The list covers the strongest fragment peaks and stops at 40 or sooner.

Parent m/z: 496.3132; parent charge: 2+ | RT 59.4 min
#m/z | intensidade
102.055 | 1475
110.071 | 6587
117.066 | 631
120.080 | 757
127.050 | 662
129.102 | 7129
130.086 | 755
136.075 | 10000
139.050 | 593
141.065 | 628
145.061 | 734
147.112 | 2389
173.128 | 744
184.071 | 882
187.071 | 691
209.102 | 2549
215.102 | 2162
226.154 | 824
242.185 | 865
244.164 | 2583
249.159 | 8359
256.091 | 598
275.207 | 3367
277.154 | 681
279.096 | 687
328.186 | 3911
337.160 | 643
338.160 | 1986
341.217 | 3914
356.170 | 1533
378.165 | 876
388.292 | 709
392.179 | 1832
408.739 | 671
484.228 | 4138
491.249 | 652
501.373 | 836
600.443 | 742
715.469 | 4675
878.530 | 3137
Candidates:
- LYDVLIKK, high
Modified residues: none
Molecular formula: C48H82N10O12
Monoisotopic mass: 990.6114 Da
Intensity explained: 61%
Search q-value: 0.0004
Neutral mass: 990.612 Da
Peak assignments:
136.075 imm Y
249.159 a2
129.102 y1-H2O
715.469 y6
328.186 internal DVL
275.207 y2
878.530 y7
147.112 y1
215.102 internal DV
392.179 b3
378.165 internal YDV
242.185 internal IK
501.373 y4
130.086 y1-NH3
600.443 y5
388.292 y3
279.096 internal YD
277.154 b2
491.249 b4

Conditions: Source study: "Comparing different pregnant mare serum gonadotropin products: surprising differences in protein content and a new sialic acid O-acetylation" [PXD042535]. Sample source (organism): Equus caballus. The digestion used trypsin. Acquired on Q Exactive.